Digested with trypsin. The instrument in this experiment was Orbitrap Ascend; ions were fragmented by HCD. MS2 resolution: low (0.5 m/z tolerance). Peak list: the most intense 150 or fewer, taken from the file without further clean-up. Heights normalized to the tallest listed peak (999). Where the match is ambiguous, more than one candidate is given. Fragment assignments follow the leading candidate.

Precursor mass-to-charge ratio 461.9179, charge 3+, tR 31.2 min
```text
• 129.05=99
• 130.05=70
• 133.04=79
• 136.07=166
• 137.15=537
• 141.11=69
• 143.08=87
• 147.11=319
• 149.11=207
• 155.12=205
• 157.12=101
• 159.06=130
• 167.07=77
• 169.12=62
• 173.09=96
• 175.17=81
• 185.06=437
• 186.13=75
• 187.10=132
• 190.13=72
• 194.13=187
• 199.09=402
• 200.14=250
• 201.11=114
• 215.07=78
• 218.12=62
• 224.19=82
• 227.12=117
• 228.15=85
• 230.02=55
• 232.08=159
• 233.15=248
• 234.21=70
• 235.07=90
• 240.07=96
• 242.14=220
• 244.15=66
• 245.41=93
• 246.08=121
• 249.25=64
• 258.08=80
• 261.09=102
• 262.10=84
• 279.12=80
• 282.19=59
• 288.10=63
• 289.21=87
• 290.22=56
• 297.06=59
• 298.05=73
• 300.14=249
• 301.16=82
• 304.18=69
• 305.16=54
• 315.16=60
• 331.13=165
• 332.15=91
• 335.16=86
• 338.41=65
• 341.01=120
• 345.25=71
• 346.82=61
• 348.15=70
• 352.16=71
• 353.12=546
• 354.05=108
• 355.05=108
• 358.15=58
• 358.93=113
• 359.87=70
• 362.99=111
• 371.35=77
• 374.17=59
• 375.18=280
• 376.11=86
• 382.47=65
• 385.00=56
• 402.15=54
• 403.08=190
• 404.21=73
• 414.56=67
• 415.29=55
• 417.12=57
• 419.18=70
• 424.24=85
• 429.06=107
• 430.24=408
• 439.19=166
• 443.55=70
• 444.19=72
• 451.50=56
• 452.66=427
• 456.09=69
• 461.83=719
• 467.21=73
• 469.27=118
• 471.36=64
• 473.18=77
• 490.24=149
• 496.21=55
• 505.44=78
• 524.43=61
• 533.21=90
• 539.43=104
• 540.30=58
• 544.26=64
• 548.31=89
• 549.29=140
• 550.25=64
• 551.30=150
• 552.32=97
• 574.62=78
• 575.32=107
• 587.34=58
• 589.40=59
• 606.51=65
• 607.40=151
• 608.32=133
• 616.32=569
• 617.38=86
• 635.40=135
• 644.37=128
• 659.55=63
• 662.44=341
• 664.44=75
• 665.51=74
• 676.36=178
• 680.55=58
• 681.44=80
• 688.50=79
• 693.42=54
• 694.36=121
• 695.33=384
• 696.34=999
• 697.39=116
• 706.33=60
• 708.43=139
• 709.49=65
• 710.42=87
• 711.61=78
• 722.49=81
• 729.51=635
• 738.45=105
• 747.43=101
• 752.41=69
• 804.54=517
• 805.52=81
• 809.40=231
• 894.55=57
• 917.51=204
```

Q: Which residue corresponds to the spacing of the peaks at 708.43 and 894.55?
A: The observed gap, 186.12, agrees with the residue mass of tryptophan (W), 186.08.

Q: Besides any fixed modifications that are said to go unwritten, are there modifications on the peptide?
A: Yes, the peptide carries a heavy SILAC label on K1, carbamidomethylation on C4 and a heavy SILAC label on R12.

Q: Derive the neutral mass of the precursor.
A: Take the m/z, subtract 1.00728, multiply what remains by 3, and you get 1382.732 Da.

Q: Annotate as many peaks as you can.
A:
159.06	imm. W
185.06	y1
289.21	b3-H2O
353.12	y3
354.05	y3 iso1
467.21	b4
490.24	y4
539.43	y9++
676.36	y5
708.43	b7
709.49	b7 iso1
747.43	y6
804.54	y7
805.52	y7 iso1
894.55	b8
917.51	y8

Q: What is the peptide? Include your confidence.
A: K(+8)VAC(cam)IGAWHPAR(+10) [99%]